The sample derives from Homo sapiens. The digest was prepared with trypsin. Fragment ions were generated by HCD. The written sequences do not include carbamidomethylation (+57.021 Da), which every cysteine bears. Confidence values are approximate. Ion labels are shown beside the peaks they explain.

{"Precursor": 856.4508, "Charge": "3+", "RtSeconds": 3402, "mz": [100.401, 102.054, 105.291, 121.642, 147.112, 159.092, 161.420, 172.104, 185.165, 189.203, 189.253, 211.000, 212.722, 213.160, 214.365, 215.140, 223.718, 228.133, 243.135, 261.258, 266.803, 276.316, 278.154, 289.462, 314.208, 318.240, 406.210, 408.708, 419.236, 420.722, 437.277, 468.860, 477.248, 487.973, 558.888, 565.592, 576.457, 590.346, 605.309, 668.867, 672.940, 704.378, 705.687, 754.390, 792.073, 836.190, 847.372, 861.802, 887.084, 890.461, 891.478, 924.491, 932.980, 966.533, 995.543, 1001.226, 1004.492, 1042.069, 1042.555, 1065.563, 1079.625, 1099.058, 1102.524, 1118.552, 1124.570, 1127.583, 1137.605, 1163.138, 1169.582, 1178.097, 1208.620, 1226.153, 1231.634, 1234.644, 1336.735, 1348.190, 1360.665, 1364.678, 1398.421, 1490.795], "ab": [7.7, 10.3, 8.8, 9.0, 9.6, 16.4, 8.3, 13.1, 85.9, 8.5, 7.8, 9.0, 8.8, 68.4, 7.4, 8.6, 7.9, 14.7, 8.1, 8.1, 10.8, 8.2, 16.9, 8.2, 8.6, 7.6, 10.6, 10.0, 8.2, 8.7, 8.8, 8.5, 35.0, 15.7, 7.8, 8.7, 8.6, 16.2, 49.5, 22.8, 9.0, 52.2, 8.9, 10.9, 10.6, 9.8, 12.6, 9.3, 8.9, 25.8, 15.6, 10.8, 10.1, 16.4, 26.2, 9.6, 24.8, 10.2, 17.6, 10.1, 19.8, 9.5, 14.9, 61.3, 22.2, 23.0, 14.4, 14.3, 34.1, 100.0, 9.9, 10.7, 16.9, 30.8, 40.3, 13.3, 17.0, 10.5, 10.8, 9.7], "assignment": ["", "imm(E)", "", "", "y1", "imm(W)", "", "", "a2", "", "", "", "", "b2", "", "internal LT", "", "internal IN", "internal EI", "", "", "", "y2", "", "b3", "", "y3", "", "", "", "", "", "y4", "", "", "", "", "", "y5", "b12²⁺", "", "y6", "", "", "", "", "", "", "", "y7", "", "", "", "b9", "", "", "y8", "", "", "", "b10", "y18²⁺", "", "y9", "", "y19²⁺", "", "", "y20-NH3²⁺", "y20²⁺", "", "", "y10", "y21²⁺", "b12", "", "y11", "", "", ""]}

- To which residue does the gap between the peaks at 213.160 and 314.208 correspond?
  The match is threonine (T): gap 101.048, residue mass 101.048.

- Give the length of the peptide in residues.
  It contains 22 residues.

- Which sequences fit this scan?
  VLTGNPRLDLQEINNWVQAQMK
Est. probability: 99%